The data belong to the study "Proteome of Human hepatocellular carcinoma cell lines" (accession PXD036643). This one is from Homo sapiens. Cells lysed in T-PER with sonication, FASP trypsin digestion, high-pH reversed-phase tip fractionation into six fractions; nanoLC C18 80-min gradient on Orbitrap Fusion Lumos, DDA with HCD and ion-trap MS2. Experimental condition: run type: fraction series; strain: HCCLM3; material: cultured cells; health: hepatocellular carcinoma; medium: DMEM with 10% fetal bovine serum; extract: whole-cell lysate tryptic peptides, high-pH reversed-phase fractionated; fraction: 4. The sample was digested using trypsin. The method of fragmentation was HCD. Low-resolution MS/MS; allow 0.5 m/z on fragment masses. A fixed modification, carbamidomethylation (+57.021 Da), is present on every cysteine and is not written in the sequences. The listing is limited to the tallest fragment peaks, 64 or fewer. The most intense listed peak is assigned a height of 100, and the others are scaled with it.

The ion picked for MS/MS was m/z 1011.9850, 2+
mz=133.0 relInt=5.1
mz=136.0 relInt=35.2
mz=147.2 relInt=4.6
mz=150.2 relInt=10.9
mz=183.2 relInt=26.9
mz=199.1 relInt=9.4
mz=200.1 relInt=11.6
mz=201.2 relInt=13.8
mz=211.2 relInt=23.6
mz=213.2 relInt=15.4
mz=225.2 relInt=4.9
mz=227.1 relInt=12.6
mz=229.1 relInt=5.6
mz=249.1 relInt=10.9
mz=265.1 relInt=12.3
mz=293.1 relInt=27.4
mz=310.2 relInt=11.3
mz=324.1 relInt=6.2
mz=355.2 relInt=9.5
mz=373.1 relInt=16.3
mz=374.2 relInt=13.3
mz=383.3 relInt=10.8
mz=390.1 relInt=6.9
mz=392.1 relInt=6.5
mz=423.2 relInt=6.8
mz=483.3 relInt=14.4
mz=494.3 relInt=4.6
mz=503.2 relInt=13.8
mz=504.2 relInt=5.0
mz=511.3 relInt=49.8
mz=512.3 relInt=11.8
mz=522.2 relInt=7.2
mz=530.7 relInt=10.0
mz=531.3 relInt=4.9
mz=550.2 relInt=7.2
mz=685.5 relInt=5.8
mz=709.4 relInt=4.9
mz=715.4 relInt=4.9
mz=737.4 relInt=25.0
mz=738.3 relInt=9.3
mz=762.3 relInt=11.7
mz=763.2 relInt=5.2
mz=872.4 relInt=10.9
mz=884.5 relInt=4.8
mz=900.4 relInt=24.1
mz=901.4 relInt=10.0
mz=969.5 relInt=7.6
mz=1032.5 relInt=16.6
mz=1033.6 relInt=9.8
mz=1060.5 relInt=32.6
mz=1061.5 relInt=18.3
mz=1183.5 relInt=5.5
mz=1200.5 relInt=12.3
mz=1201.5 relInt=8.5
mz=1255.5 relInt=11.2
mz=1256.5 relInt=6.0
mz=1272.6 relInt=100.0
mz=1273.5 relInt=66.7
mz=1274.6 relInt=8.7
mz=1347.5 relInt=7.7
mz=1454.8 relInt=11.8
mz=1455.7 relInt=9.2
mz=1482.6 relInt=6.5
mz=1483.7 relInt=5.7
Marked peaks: 150.2 y1; 249.1 y2; 383.3 b3; 511.3 b4; 737.4 b6; 900.4 b7; 1060.5 b8; 530.7 b8²⁺; 1272.6 b10; 1482.6 b12; 133.0 y1-NH3; 494.3 b4-NH3; 1255.5 b10-NH3; 355.2 a3; 483.3 a4; 709.4 a6; 872.4 a7; 1032.5 a8; 1454.8 a12; 136.0 immonium Y; 512.3 b4 M+1; 738.3 b6 M+1; 901.4 b7 M+1; 1061.5 b8 M+1; 1256.5 b10-NH3 M+1; 1273.5 b10 M+1; 1483.7 b12 M+1
Interpretation: RLLQPEYCPDPLYEVM
Conf.: 99%
PTMs: only the fixed ones; Chemical formula: C91H139N21O27S2; Intensity explained: 59%; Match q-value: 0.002; Source protein: Hepatocyte growth factor receptor (MET, P08581); Location: 1301-1316; Organism: Homo sapiens; Neutral mass: 2021.955 Da; Peptide ends: one end was not made by the enzyme; Order not fixed by the main ion series: R1-L3, P5-E6, P9-D10, P11-L12, Y13-E14